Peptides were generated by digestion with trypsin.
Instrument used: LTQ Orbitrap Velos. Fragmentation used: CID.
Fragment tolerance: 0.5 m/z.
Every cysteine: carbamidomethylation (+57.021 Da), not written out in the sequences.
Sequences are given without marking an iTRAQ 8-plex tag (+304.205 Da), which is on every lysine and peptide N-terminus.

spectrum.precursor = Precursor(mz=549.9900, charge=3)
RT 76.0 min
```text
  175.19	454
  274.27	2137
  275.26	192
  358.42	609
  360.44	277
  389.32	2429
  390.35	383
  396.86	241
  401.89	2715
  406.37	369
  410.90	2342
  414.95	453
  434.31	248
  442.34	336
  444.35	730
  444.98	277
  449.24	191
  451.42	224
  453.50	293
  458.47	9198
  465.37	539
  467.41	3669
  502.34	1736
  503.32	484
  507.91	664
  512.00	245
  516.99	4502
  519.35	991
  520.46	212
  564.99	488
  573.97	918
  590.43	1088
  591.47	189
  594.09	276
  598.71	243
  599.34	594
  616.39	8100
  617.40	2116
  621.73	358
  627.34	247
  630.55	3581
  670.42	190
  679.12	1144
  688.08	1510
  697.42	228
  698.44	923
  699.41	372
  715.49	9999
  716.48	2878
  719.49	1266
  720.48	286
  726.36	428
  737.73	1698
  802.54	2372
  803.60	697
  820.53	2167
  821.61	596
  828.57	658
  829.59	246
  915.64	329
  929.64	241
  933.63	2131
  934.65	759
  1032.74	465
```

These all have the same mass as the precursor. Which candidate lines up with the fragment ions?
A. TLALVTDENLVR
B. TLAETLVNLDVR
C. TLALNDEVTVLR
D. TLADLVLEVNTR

B

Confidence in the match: very strong
What each peak is:
y1+ +R 175.19
y2+ +V 274.27
y3+ +D 389.32
y4+ +L 502.34
y5+ +N 616.39
y6+ +V 715.49
y6++ 358.42
y7+ +L 828.57
y7++ 414.95
y8+ +T 929.64
y8++ 465.37
b1+ +T 406.37
b2+ +L 519.35
b3+ +A 590.43
b4+ +E 719.49
b5+ +T 820.53
b5++ 410.90
b6+ +L 933.63
b6++ 467.41
b7+ +V 1032.74
b7++ 516.99
b8++ +N 573.97
b9++ +L 630.55
b10++ +D 688.08
b11++ +V 737.73
y5-NH3+ 599.34
y6-H2O+ 697.42
y6-NH3+ 698.44
b5-H2O+ 802.54
b6-H2O+ 915.64
b6-H2O++ 458.47
b7-H2O++ 507.91
b10-H2O++ 679.12
y3+ M+1 390.35
y4+ M+1 503.32
b2+ M+1 520.46
b3+ M+1 591.47
y5+ M+1 617.40
y6-NH3+ M+1 699.41
y6+ M+1 716.48
b4+ M+1 720.48
b5-H2O+ M+1 803.60
b5+ M+1 821.61
y7+ M+1 829.59
b6+ M+1 934.65